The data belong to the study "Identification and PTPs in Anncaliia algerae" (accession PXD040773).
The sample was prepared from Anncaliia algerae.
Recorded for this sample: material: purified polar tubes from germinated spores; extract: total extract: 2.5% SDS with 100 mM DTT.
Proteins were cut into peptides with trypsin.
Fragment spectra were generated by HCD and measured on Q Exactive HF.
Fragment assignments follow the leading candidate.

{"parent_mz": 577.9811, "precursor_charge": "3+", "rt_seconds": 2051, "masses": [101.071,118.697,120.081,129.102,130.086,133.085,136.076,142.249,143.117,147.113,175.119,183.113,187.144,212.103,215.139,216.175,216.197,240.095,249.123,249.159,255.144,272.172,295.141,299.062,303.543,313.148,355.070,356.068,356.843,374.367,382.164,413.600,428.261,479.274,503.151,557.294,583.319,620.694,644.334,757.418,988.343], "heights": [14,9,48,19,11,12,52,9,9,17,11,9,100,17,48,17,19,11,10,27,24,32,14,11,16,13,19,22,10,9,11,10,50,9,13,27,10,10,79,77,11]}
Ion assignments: 175.12 is y1+, 272.17 is y2+, 428.26 is y4+, 644.33 is y6+, 757.42 is y7+, 215.14 is b2+, 255.14 is y2-NH3+, 583.32 is y11-NH3++, 187.14 is a2+, 212.10 is internal-PN, 249.12 is internal-FT, 295.14 is internal-PNT-H2O, 313.15 is internal-PNT, 120.08 is immonium F
Rank 1: TLFTSPNTILSEGVPR
ID confidence: 90%
Alternative assignments: nothing close
PTMs: none
Error: +0.7 ppm
Share of listed intensity explained: 56%
Backbone bonds with an ion: 6 of 15
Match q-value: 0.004
Protein match: Uncharacterized protein (H312_03514, A0A059EW76)
Termini: one end was not made by the enzyme
Stretches of unproven order: T1-L2, F3-I9, S11-E12, G13-V14